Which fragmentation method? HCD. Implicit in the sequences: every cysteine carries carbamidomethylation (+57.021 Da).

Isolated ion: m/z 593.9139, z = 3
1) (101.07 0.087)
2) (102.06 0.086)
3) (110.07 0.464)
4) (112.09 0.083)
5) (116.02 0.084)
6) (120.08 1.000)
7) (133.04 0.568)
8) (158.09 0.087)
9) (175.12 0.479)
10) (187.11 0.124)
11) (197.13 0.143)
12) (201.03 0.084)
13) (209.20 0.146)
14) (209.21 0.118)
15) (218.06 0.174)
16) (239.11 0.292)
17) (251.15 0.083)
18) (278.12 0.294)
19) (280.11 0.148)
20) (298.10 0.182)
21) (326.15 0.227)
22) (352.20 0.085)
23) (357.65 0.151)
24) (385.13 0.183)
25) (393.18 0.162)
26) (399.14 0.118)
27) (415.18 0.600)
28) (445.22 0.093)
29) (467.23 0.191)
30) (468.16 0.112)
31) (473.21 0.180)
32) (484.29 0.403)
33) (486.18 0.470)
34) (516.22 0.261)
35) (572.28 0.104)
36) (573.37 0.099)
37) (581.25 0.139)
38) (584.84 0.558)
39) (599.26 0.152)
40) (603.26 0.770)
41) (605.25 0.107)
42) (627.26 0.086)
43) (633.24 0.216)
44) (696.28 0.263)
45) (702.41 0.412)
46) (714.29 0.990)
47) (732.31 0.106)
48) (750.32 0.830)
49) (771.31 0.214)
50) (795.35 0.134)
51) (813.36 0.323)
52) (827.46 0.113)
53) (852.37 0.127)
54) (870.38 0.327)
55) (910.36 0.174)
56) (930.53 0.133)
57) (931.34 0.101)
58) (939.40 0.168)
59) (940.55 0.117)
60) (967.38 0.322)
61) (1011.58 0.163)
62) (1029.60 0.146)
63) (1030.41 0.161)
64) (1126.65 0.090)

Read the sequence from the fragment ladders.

Precursor m/z 593.9139, charge 3+, neutral mass 1778.720 Da.

y ladder, read from the C-terminal end, beginning with water plus a proton (19.018):
y2 278.12: +259.10 = tentatively C(+57.02) + V, or M + Q, order unknown
y3 415.18: +137.06 = H
y4 516.22: +101.04 = T
y5 603.26: +87.04 = S
y6 750.32: +147.06 = F
y7 910.36: +160.04 = C(+57.02)
y8 967.38: +57.02 = G
Taking the last y ion from MH+ leaves 812.35 = an unread stretch

b ladder (N-terminus first), start = proton (1.007):
b 385.13: +384.12 = an unread stretch
b 486.18: +101.05 = T
b 599.26: +113.08 = L/I
b 714.29: +115.03 = D
b 813.36: +99.07 = V
b 870.38: +57.02 = G
b 1030.41: +160.03 = C(+57.02)

That gives (384.12 Da)TLDVGCFSTH(259.10 Da); these steps do not settle the rest. Read L as L or I.

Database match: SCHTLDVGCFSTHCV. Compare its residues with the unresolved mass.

384.12 = SC(cam)H (calculated 384.122)
259.10 = C(cam)V (calculated 259.099)
Its calculated mass is 1778.717 Da, and the precursor gives 1778.720.

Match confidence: 0.99
Interpreted peaks: y2 (278.12); y3 (415.18); y4 (516.22); y5 (603.26); y6 (750.32); y7 (910.36); y8 (967.38); b3 (385.13); b4 (486.18); b5 (599.26); b6 (714.29); b6++ (357.65); b7 (813.36); b8 (870.38); b9 (1030.41); y6-H2O (732.31); b4-H2O (468.16); b5-H2O (581.25); b6-H2O (696.28); b7-H2O (795.35); b8-H2O (852.37); internal GC (218.06); internal HT (239.11); internal CH (298.10); internal STH (326.15); internal HTL (352.20); internal CHT (399.14); internal HTLD (467.23); internal FSTH (473.21); imm. H (110.07); imm. F (120.08); imm. C(cam) (133.04)
Looks chimeric with: RVLDELTLAR, 2+, precursor 593.35. Ions: y1 (175.12); b4 (484.29); y5 (573.37); y6 (702.41); b7 (827.46); y8 (930.53); b8 (940.55); b9 (1011.58); y9 (1029.60)